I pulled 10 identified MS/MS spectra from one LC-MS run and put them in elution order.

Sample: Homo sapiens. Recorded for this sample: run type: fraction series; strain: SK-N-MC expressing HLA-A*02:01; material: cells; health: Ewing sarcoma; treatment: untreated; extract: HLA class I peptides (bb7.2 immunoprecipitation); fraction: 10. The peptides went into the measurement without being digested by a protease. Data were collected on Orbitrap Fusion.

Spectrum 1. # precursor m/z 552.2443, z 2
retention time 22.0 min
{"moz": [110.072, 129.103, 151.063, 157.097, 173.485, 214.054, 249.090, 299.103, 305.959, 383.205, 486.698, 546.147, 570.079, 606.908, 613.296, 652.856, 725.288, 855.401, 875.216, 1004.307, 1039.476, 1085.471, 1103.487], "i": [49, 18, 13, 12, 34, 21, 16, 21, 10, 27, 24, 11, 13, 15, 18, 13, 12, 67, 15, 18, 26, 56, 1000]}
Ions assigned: 110.072 -> immonium H, 249.090 -> b2+, 383.205 -> y3+, 486.698 -> b8++, 613.296 -> y5+, 855.401 -> y7+, 1103.487 -> precursor+
Top candidate: TM(ox)NQTEHNL [90%]
Mods: oxidation on M2; Calculated monoisotopic mass: 1102.4713 Da; Error: +2.5 ppm; Share of listed intensity explained: 80%; Protein: Integral membrane protein GPR180 (GPR180, Q86V85); Order not fixed by the main ion series: T1-M2, N3-Q4, T5-E6, H7-N8

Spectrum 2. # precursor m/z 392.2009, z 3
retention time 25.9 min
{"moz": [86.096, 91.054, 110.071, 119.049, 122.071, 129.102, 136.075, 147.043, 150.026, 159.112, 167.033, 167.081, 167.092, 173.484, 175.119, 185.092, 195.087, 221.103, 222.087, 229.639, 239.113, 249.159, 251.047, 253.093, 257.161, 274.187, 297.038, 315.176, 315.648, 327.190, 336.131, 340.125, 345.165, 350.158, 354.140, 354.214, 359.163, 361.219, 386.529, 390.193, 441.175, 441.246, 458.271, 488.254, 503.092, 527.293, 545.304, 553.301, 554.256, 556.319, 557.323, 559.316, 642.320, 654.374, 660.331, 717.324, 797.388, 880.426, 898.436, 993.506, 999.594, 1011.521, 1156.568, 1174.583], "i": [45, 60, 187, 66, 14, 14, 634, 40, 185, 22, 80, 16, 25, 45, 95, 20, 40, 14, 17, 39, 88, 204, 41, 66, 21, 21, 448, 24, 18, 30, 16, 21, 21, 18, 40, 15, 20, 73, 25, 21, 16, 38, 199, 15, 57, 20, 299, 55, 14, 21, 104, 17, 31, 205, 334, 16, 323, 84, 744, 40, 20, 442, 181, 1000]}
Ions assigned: 86.096 -> immonium L/I, 110.071 -> immonium H, 136.075 -> immonium Y, 167.081 -> int SP-H2O, 175.119 -> y1+, 185.092 -> int SP, 221.103 -> int TH-H2O, 229.639 -> y4++, 239.113 -> int TH, 249.159 -> a2+, 253.093 -> int HD, 257.161 -> y2-NH3+, 274.187 -> y2+, 315.648 -> b5++, 336.131 -> int THD-H2O, 340.125 -> int HDS, 350.158 -> b6-H2O++, 354.140 -> int THD, 359.163 -> b6++, 361.219 -> y3+, 390.193 -> y7-H2O++, 441.175 -> int THDS, 441.246 -> y4-NH3+, 458.271 -> y4+, 527.293 -> y5-H2O+, 545.304 -> y5+, 642.320 -> y6-H2O+, 660.331 -> y6+, 717.324 -> b6+, 797.388 -> y7+, 880.426 -> y8-H2O+, 898.436 -> y8+, 993.506 -> y9-H2O+, 1011.521 -> y9+, 1174.583 -> precursor+
Top candidate: YLTHDSPSVR [99%]
Mods: none; Calculated monoisotopic mass: 1173.5778 Da; Error: +2.6 ppm; Share of listed intensity explained: 73%; Protein: U1 small nuclear ribonucleoprotein C (SNRPC, P09234); Order not fixed by the main ion series: none

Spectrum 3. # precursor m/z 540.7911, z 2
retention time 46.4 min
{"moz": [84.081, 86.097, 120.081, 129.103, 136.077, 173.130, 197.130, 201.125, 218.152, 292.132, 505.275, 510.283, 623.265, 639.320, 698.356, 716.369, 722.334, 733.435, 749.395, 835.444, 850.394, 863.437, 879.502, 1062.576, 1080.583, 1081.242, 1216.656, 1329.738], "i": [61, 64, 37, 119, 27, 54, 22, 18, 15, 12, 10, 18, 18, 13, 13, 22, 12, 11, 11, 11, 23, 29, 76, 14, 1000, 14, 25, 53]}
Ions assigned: 84.081 -> immonium K-NH3, 86.097 -> immonium L/I, 120.081 -> immonium F, 197.130 -> a2+, 201.125 -> y2-NH3+, 218.152 -> y2+, 698.356 -> b6-H2O+, 716.369 -> b6+, 863.437 -> b7+
Top candidate: (pyro)-QLSEKFFKA [90%]
Mods: cyclisation to pyroglutamate on the N-terminus; Calculated monoisotopic mass: 1079.5651 Da; Error: +2.3 ppm; Share of listed intensity explained: 16%; Protein: DNA topoisomerase 2-beta (TOP2B, Q02880); Order not fixed by the main ion series: Q1-F6, K8-A9

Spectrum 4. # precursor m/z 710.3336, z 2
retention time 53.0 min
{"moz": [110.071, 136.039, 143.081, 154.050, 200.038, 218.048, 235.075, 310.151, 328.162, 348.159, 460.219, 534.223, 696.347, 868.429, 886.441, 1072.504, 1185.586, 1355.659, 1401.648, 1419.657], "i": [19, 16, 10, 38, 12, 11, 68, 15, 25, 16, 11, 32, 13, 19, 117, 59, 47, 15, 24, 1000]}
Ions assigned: 110.071 -> immonium H, 235.075 -> b2+, 310.151 -> y3-H2O+, 328.162 -> y3+, 348.159 -> b3+, 460.219 -> int PTNF, 534.223 -> b5+, 696.347 -> int PTNFVH, 868.429 -> y8-H2O+, 886.441 -> y8+, 1072.504 -> y10+, 1185.586 -> y11+, 1419.657 -> precursor+
Top candidate: SM(ox)IGEPTNFVHTA [90%]
Mods: oxidation on M2; Calculated monoisotopic mass: 1418.6500 Da; Error: +1.9 ppm; Share of listed intensity explained: 92%; Protein: CDC42 small effector protein 2 (CDC42SE2, Q9NRR3); Order not fixed by the main ion series: S1-M2, G4-E5, P6-V10, H11-A13

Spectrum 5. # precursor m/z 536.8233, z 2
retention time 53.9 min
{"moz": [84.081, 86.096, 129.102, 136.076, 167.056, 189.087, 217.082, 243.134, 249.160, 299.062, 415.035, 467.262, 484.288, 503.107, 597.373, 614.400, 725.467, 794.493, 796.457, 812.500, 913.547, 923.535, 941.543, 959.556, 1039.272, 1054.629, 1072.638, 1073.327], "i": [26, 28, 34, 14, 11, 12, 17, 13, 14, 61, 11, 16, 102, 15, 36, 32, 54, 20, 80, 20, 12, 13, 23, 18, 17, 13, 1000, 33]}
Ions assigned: 84.081 -> immonium K-NH3, 86.096 -> immonium L/I, 243.134 -> y2-H2O+, 467.262 -> b4-NH3+, 484.288 -> b4+, 597.373 -> b5+, 725.467 -> b6+, 794.493 -> b7-H2O+, 812.500 -> b7+, 913.547 -> a8+, 923.535 -> b8-H2O+, 941.543 -> b8+, 1072.638 -> precursor+
Top candidate: RVIDLKSEL [99%]
Mods: none; Calculated monoisotopic mass: 1071.6288 Da; Error: +3.0 ppm; Share of listed intensity explained: 78%; Protein: SAFB-like transcription modulator (SLTM, Q9NWH9); Order not fixed by the main ion series: R1-D4

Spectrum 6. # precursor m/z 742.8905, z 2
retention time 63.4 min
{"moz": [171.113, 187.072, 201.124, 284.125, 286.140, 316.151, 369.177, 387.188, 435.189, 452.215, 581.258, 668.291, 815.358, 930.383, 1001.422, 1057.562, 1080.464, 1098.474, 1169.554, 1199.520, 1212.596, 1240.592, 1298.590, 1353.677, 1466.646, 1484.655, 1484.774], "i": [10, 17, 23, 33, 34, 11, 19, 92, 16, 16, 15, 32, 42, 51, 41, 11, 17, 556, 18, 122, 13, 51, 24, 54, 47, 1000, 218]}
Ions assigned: 171.113 -> b2+, 1057.562 -> y10+, 1169.554 -> b12+, 1212.596 -> a13+, 1240.592 -> b13+, 1353.677 -> b14+, 1484.774 -> precursor+
Top candidate: GLADASGPRDTQALL [90%]
Mods: none; Calculated monoisotopic mass: 1483.7631 Da; Error: +2.3 ppm; Share of listed intensity explained: 15%; Protein: Solute carrier family 26 member 6 (SLC26A6, Q9BXS9); Order not fixed by the main ion series: G1-L2, A3-A5, S6-Q12

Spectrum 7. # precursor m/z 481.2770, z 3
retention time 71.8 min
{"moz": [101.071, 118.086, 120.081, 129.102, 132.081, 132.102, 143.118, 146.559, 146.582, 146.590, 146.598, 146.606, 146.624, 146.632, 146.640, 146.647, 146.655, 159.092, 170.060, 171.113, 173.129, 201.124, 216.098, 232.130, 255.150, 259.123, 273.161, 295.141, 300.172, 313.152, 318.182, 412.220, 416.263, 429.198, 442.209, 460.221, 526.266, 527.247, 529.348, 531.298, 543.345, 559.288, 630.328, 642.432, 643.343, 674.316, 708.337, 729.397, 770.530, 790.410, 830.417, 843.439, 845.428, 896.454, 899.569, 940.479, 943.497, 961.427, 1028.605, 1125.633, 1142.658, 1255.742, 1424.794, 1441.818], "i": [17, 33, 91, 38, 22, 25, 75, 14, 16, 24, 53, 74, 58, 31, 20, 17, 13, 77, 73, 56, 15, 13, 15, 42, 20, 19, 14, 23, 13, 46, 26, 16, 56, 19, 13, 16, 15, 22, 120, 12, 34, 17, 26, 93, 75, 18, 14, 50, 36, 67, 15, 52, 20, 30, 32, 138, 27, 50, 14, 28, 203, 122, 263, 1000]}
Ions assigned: 101.071 -> immonium Q, 132.102 -> y1+, 159.092 -> immonium W, 300.172 -> b2+, 416.263 -> y3+, 529.348 -> y4+, 642.432 -> y5+, 770.530 -> y6+, 896.454 -> b7-NH3+, 899.569 -> y7+, 1028.605 -> y8+, 1125.633 -> y9-NH3+, 1142.658 -> y9+, 1255.742 -> y10+, 1441.818 -> precursor+
Top candidate: WLNEEKIIQRL [99%]
Mods: none; Calculated monoisotopic mass: 1440.8089 Da; Error: +0.2 ppm; Share of listed intensity explained: 49%; Protein: Serine/threonine-protein phosphatase 6 regulatory subunit 3 (PPP6R3, Q5H9R7); Order not fixed by the main ion series: Q9-R10
Likely co-fragmented peptide: AVFPSQVNV, charge 2, m/z 480.76; its peaks: 118.086 -> y1+, 171.113 -> b2+, 232.130 -> y2+, 318.182 -> b3+, 630.328 -> b6+, 643.343 -> y6+, 729.397 -> b7+, 790.410 -> y7+, 843.439 -> b8+

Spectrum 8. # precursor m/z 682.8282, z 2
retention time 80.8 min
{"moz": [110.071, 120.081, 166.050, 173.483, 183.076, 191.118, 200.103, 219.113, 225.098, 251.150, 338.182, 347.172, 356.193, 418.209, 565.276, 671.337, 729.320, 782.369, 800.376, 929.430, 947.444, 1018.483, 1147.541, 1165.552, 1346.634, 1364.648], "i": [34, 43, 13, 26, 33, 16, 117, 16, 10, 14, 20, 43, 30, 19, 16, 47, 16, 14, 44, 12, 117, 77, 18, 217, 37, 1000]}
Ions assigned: 110.071 -> immonium H, 120.081 -> immonium F, 183.076 -> b2-NH3+, 191.118 -> int FA-CO, 200.103 -> b2+, 219.113 -> int FA, 225.098 -> int HS, 251.150 -> int LH, 338.182 -> y3-H2O+, 347.172 -> b3+, 356.193 -> y3+, 418.209 -> b4+, 565.276 -> b5+, 671.337 -> y6+, 782.369 -> y7-H2O+, 800.376 -> y7+, 929.430 -> y8-H2O+, 947.444 -> y8+, 1018.483 -> y9+, 1147.541 -> y10-H2O+, 1165.552 -> y10+, 1364.648 -> precursor+
Top candidate: AQFAFESDLHSL [99%]
Mods: none; Calculated monoisotopic mass: 1363.6408 Da; Error: +0.7 ppm; Share of listed intensity explained: 96%; Protein: Cell division cycle protein 20 homolog (CDC20, Q12834); Order not fixed by the main ion series: A1-Q2, S7-L9, H10-L12

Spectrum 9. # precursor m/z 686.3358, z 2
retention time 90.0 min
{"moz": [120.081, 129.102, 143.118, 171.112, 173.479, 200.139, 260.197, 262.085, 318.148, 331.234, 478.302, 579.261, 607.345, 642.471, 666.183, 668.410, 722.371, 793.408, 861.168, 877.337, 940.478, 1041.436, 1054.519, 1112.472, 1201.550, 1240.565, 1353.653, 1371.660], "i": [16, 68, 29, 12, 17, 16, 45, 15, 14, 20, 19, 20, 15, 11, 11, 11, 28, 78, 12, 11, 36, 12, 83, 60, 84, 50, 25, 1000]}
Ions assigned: 120.081 -> immonium F, 143.118 -> a2+, 171.112 -> b2+, 260.197 -> y2+, 318.148 -> b3+, 331.234 -> y3+, 478.302 -> y4+, 579.261 -> b5+, 607.345 -> y5+, 722.371 -> y6+, 793.408 -> y7+, 877.337 -> b8-NH3+, 940.478 -> y8+, 1041.436 -> b9+, 1054.519 -> y9+, 1112.472 -> b10+, 1201.550 -> y10+, 1240.565 -> b11+, 1371.660 -> precursor+
Top candidate: GLM(ox)NFADEFAKL [99%]
Mods: oxidation on M3; Calculated monoisotopic mass: 1370.6540 Da; Error: +2.2 ppm; Share of listed intensity explained: 90%; Protein: CBY1-interacting BAR domain-containing protein 1 (CIBAR1, A1XBS5); Order not fixed by the main ion series: G1-L2

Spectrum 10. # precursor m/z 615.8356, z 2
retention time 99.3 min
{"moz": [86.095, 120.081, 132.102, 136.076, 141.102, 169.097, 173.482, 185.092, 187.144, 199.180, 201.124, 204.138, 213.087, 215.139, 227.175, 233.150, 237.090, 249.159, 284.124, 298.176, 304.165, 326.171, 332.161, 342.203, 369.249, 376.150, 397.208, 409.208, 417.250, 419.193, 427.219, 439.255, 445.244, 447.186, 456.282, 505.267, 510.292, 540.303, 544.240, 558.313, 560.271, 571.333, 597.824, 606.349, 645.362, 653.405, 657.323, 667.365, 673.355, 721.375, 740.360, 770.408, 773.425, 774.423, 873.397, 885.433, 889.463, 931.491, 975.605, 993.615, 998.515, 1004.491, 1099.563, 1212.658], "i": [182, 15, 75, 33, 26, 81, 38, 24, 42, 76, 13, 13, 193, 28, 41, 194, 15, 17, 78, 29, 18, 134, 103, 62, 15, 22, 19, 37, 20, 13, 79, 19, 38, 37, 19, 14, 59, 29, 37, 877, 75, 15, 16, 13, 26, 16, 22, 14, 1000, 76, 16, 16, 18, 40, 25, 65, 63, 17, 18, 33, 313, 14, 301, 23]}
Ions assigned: 86.095 -> immonium L/I, 132.102 -> y1+, 136.076 -> immonium Y, 141.102 -> int PA-CO, 169.097 -> int PA, 185.092 -> int DP-CO, 199.180 -> a2+, 213.087 -> int DP, 215.139 -> y2-H2O+, 227.175 -> b2+, 233.150 -> y2+, 284.124 -> int DPA, 326.171 -> int LDP, 332.161 -> int PAY, 342.203 -> b3+, 376.150 -> int YPD, 397.208 -> int LDPA, 427.219 -> int PDIT, 439.255 -> b4+, 447.186 -> int DPAY, 510.292 -> b5+, 540.303 -> y5-H2O+, 544.240 -> int PAYPD, 558.313 -> y5+, 645.362 -> a6+, 657.323 -> int PAYPDI, 673.355 -> b6+, 721.375 -> y6+, 770.408 -> b7+, 885.433 -> b8+, 889.463 -> y8+, 998.515 -> b9+, 1004.491 -> y9+, 1099.563 -> b10+
Top candidate: ILDPAYPDITL [99%]
Mods: none; Calculated monoisotopic mass: 1229.6544 Da; Error: +1.9 ppm; Share of listed intensity explained: 86%; Protein: Ubiquitin conjugation factor E4 B (UBE4B, O95155); Order not fixed by the main ion series: none